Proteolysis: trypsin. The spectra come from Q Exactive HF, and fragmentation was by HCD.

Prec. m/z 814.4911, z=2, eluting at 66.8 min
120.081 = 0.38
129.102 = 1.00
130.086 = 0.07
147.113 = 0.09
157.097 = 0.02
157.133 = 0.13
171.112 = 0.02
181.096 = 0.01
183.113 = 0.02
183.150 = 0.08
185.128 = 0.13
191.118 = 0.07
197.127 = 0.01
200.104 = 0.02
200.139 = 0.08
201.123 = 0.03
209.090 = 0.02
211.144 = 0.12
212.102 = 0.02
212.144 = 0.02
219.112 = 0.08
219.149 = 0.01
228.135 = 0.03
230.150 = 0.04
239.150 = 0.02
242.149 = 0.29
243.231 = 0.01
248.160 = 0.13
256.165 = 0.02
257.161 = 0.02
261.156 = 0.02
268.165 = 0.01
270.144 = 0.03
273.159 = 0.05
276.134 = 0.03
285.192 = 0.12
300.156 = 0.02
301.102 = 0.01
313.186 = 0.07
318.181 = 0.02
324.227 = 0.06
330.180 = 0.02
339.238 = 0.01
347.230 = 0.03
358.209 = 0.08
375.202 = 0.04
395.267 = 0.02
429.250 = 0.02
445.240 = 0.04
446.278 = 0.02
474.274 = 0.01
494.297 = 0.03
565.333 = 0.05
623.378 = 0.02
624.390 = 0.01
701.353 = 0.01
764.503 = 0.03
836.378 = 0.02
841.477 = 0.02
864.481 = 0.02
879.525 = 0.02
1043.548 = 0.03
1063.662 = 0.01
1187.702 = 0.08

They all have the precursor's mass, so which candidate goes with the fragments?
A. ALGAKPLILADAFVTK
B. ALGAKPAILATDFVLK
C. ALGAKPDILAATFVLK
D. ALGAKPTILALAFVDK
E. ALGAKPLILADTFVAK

A (ALGAKPLILADAFVTK). Series b and y, matched ions: 11 for A, 5 for B, 6 for C, 5 for D and 9 for E.

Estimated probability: 0.99
Assigned peaks:
129.102 y1-H2O
120.081 immonium F
242.149 b3
157.133 a2
248.160 y2
185.128 b2
285.192 a4
147.113 y1
1187.702 y11
130.086 y1-NH3
313.186 b4
324.227 internal PLI
565.333 y5
230.150 y2-H2O
494.297 y4
764.503 b8
347.230 y3
257.161 internal GAK
318.181 internal AFV
864.481 y8
300.156 internal LAD
623.378 internal PLILAD
339.238 internal KPL